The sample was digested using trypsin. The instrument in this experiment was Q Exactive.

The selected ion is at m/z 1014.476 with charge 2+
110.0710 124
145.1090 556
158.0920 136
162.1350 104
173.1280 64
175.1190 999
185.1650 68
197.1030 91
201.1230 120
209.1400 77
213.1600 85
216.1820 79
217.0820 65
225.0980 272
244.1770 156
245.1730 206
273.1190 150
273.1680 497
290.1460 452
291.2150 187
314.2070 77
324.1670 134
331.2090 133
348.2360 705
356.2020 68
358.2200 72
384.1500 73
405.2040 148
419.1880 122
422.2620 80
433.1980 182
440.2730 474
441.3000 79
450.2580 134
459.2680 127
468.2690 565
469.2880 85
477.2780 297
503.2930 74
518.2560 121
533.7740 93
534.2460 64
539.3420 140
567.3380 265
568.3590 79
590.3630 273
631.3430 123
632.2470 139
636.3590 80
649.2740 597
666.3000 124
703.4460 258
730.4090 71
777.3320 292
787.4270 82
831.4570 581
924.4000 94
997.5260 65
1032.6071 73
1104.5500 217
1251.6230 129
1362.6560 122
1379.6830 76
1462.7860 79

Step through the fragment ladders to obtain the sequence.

For precursor m/z 1014.476 and charge 2+: neutral mass 2026.937 Da.

y series from the C-terminal end, starting value H2O + H+ (19.018):
y1 175.1190: +156.1012 = R
y2 290.1460: +115.0270 = D
y3 419.1880: +129.0420 = E
y4 518.2560: +99.0680 = V
y5 631.3430: +113.0870 = L/I
y6 730.4090: +99.0660 = V
y7 831.4570: +101.0480 = T
y(n) 1104.5500: +273.0930 = possibly S + W (order not shown)
y(n) 1251.6230: +147.0730 = F
y(n) 1379.6830: +128.0600 = Q
What remains between the final y ion and the whole peptide (MH+)? 648.26 = a gap, not read here

We read the b series from the N-terminus, starting from a proton (1.007):
b1 273.1680: +272.1607 = Q with the terminal +144.10
b2 433.1980: +160.0300 = C(+57.02)
b3 534.2460: +101.0480 = T
b4 649.2740: +115.0280 = D
b5 777.3320: +128.0580 = Q
b6 924.4000: +147.0680 = F

That gives [+144.1021]-QC[+57.0215]TDQF[gap 273.0930]TVLVEDR; these steps do not settle the rest. Leu and Ile weigh the same, so both are written L.

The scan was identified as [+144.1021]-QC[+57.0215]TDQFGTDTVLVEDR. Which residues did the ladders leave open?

273.0930: GTD, 273.096 by calculation
The peptide's calculated mass is 2026.939 Da.

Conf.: 99%
Ions assigned:
| m/z | ion |
|---|---|
| 145.1090 | cleaved tag |
| 158.0920 | y1-NH3 |
| 173.1280 | int. TV-CO |
| 175.1190 | y1 |
| 185.1650 | int. VL-CO |
| 201.1230 | int. TV |
| 213.1600 | int. VL |
| 217.0820 | int. TD |
| 245.1730 | a1 |
| 273.1190 | y2-NH3 |
| 273.1680 | b1 |
| 290.1460 | y2 |
| 314.2070 | int. TVL |
| 405.2040 | a2 |
| 419.1880 | y3 |
| 433.1980 | b2 |
| 518.2560 | y4 |
| 534.2460 | b3 |
| 631.3430 | y5 |
| 632.2470 | b4-NH3 |
| 649.2740 | b4 |
| 730.4090 | y6 |
| 777.3320 | b5 |
| 831.4570 | y7 |
| 924.4000 | b6 |
| 1104.5500 | y10 |
| 1251.6230 | y11 |
| 1362.6560 | y12-NH3 |
| 1379.6830 | y12 |